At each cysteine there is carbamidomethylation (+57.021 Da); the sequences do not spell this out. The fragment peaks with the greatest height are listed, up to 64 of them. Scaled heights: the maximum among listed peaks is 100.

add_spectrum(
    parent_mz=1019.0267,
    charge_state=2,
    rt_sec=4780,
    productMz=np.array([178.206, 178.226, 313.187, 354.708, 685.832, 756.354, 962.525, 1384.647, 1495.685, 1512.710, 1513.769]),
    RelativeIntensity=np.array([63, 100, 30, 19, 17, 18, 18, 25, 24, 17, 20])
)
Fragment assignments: y7 962.525 | y10 1384.647 | y11 1512.710 | b3 313.187 | y11-NH3 1495.685
Sequences that fit:
#1 ALQLVQFDCSPELFK[GG]K (confidence 85%)
#2 ALQLVQFDCSPELFKK[GG] (confidence 5%)
The doubt is over which residue is modified.
Mods: a diglycine remnant of ubiquitin on K15
Elemental formula: C92H145N23O27S
Mass error: -0.6 ppm
Matched intensity: 33%
Backbone bonds with an ion: 4 of 15
Taxon: Homo sapiens
Precursor neutral mass: 2036.039 Da

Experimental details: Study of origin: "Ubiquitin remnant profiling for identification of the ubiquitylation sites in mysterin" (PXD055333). Material from Homo sapiens was analysed. Recorded for this sample: strain: HEK293T; material: cells; genotype: mysterin RING finger mutant (H4014N) overexpression; extract: K-ε-GG ubiquitin remnant peptide enrichment. Proteins were digested with trypsin. Mass spectrometer: Orbitrap Fusion Lumos. Fragmentation method: HCD.